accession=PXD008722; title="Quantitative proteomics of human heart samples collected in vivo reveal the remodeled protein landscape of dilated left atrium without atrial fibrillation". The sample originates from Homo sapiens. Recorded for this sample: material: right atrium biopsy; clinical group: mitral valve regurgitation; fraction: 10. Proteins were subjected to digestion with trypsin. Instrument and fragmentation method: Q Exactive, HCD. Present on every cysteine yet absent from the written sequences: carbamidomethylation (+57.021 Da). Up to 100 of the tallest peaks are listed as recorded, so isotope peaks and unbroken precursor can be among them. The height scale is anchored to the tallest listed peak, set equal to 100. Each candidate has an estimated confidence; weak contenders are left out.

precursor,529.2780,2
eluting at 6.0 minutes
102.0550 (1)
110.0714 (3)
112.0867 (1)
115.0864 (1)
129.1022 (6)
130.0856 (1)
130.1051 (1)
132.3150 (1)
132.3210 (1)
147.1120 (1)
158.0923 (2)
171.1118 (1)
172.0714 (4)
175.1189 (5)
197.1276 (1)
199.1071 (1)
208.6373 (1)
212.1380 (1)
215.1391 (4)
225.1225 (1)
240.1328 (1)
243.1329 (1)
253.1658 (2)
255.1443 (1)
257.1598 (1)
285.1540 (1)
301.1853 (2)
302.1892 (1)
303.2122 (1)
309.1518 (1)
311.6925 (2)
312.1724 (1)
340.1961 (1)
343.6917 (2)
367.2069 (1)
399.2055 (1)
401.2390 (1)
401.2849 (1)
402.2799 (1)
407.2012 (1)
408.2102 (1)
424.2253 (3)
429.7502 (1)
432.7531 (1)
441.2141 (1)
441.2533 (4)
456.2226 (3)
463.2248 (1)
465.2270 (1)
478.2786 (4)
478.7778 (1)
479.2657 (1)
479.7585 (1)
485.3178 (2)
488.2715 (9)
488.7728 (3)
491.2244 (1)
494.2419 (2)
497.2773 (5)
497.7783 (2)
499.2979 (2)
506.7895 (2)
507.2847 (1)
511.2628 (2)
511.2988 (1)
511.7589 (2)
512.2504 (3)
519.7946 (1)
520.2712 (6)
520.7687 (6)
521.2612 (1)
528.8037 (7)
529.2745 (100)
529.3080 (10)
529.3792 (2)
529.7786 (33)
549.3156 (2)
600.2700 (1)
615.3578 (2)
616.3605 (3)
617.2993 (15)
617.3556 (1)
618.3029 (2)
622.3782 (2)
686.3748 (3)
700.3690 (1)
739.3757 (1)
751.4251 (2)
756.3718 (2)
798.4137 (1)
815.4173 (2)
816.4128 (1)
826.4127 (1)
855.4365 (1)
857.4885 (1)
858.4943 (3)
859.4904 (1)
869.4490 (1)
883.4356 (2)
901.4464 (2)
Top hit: ELEHM[Oxidation]VRK - 85%
Elemental formula: C44H76N14O14S | Intensity explained: 58% | Bond coverage: 6 of 7 | Precursor neutral mass: 1056.541 Da | Residues the ladder does not order: E1-L2
Peak labels: 102.0550 a1 | 110.0714 imm. H | 112.0867 imm. R-NH3 | 129.1022 y1-H2O | 130.0856 y1-NH3 | 130.1051 y1-H2O iso1 | 147.1120 y1 | 215.1391 a2 | 225.1225 b2-H2O | 243.1329 b2 | 303.2122 y2 | 311.6925 y5-CH4SO²⁺ | 343.6917 y5²⁺ | 399.2055 y6-H2O²⁺ | 402.2799 y3 | 408.2102 y6²⁺ | 456.2226 b7²⁺ | 485.3178 y4-CH4SO | 491.2244 b4-H2O | 497.2773 prec-CH4SO²⁺ | 497.7783 prec-CH4SO²⁺ iso1 | 520.2712 prec-H2O²⁺ | 520.7687 prec-H2O²⁺ iso1 | 529.2745 prec²⁺ | 529.7786 prec²⁺ iso1 | 549.3156 y4 | 622.3782 y5-CH4SO | 686.3748 y5 | 815.4173 y6
Likely interfering peptide: GNLRPSNSGR, 2+, precursor 529.28. Ions: 172.0714 b2 | 175.1189 y1 | 285.1540 b3 | 441.2533 b4 | 617.2993 y6 | 826.4127 b8 | 883.4356 b9